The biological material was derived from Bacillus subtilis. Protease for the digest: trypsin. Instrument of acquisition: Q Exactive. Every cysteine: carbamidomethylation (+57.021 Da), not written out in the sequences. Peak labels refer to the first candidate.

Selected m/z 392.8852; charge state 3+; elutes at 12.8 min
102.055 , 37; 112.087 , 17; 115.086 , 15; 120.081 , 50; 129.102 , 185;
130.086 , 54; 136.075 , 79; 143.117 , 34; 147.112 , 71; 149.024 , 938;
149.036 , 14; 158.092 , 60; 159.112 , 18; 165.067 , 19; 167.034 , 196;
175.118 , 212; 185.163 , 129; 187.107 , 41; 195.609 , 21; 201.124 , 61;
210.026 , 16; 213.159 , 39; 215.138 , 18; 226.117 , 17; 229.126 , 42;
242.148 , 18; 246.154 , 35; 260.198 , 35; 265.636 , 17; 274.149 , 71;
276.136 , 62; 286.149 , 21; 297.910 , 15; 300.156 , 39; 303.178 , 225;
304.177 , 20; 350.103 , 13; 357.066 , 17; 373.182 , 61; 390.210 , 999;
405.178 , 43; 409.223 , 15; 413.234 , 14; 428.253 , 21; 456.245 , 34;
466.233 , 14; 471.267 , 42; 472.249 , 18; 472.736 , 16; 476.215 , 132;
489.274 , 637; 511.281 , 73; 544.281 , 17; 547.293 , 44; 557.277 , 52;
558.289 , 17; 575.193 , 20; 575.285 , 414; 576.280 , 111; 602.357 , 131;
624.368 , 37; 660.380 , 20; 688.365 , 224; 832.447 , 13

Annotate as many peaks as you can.
y1 +R 175.118
y2 +A 246.154
y3 +G 303.178
y4 +S 390.210
y4^2+ 195.609
y5 +V 489.274
y6 +I 602.357
b2 +M(+15.99)K 276.136
b3 +E 405.178
b4 +A 476.215
b5 +V 575.285
b6 +I 688.365
y1-NH3 158.092
y2-NH3 229.126
y3-NH3 286.149
y4-NH3 373.182
y5-H2O 471.267
y5-NH3 472.249
b5-CH4SO 511.281
b5-H2O 557.277
b6-CH4SO 624.368
VS-CO internal 159.112
VI-CO internal 185.163
VS internal 187.107
VI internal 213.159
EAV internal 300.156
imm E 102.055
imm R-NH3 112.087

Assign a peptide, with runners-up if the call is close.
M(+15.99)KEAVIVSGAR (prob. 0.98)

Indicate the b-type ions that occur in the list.
b2, b3, b4, b5 and b6.